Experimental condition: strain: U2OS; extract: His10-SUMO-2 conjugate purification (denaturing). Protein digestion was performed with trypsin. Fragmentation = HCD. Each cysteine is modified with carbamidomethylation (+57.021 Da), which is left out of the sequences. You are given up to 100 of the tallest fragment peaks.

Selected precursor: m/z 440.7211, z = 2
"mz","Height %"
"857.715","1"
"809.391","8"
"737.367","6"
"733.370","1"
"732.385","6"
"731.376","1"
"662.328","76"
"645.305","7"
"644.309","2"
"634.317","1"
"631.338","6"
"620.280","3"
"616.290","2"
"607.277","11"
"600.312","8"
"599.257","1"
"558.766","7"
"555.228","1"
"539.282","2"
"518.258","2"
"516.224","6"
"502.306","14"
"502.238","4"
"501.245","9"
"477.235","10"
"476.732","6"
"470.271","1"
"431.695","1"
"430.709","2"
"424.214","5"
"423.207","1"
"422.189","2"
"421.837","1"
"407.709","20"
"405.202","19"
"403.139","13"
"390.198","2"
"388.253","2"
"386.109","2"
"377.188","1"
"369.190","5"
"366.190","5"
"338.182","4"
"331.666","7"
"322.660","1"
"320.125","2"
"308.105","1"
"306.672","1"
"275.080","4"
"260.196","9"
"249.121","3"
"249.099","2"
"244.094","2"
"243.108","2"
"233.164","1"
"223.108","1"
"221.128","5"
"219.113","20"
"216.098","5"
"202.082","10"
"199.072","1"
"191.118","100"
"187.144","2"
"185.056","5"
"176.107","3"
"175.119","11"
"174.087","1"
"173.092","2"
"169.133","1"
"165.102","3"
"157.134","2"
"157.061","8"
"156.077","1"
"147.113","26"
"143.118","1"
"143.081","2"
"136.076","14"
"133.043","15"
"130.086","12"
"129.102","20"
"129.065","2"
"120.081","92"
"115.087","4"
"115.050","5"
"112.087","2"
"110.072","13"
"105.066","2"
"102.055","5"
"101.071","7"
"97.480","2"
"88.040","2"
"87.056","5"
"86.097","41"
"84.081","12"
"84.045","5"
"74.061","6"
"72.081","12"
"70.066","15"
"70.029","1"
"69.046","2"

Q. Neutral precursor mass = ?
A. 879.428 Da. Working: subtract the proton mass 1.00728 from the m/z, then multiply by 2.

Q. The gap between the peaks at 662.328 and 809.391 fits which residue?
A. The spacing of 147.063 matches phenylalanine (F), whose residue mass is 147.068.

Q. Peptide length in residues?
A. 7 residues long.

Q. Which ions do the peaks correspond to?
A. 147.113 = y1; 260.196 = y2; 388.253 = y3; 662.328 = y5; 331.666 = y5++; 809.391 = y6; 405.202 = y6++; 219.113 = b2; 129.102 = y1-H2O; 130.086 = y1-NH3; 645.305 = y5-NH3; 191.118 = a2; 243.108 = int NQ; 275.080 = int CN; 308.105 = int FC; 403.139 = int CNQ; 516.224 = int CNQL; 84.045 = Imm-Q-NH3; 84.081 = Imm-K-NH3; 86.097 = Imm-L/I; 87.056 = Imm-N; 101.071 = Imm-Q; 120.081 = Imm-F; 133.043 = Imm-C(cam)

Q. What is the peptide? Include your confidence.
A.
* AFCNQLK, probability 0.98

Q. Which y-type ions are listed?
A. y1, y2, y3, y5 and y6.

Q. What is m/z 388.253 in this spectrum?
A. m/z 388.253 represents y3, namely the last 3 residues (QLK), charge 1+.

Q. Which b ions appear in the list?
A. b2.